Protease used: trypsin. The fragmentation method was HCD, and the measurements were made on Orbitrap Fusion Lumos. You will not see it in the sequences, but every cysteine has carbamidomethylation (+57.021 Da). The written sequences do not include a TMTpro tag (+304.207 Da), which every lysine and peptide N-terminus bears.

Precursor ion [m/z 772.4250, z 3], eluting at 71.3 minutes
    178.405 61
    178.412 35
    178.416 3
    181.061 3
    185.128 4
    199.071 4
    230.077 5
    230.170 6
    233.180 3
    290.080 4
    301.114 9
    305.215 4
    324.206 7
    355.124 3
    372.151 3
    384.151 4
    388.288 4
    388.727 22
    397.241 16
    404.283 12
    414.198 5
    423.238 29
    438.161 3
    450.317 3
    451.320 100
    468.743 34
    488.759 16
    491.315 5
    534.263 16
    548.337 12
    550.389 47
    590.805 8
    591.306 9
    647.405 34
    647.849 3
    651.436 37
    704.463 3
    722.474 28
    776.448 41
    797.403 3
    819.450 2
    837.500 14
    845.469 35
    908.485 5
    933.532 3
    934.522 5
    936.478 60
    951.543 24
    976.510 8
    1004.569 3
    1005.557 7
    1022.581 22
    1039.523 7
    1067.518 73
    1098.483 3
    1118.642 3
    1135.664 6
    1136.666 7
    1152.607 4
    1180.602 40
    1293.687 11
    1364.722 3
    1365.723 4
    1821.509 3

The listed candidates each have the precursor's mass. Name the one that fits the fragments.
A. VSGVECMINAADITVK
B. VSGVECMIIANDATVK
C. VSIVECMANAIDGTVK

B fits best.

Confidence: 0.99
Peak labels: 451.32 y1 | 1067.52 b7 | 936.48 b6 | 550.39 y2 | 776.45 b5 | 1180.60 b8 | 651.44 y3 | 647.41 b4 | 722.47 y4 | 951.54 y6 | 1022.58 y7 | 837.50 y5 | 548.34 b3 | 404.28 b1 | 1293.69 b9 | 301.11 internal AND | 1039.52 a7 | 1005.56 y7-NH3 | 1136.67 y8 iso1 | 1135.66 y8 | 934.52 y6-NH3 | 491.32 b2 | 230.08 internal ND | 414.20 internal IAND | 908.49 a6 | 290.08 internal EC | 305.22 whole tag | 185.13 internal IA | 1152.61 a8 | 1365.72 b10 iso1 | 1118.64 y8-NH3 | 1004.57 y7-H2O | 704.46 y4-H2O | 1364.72 b10 | 933.53 y6-H2O | 372.15 internal ANDA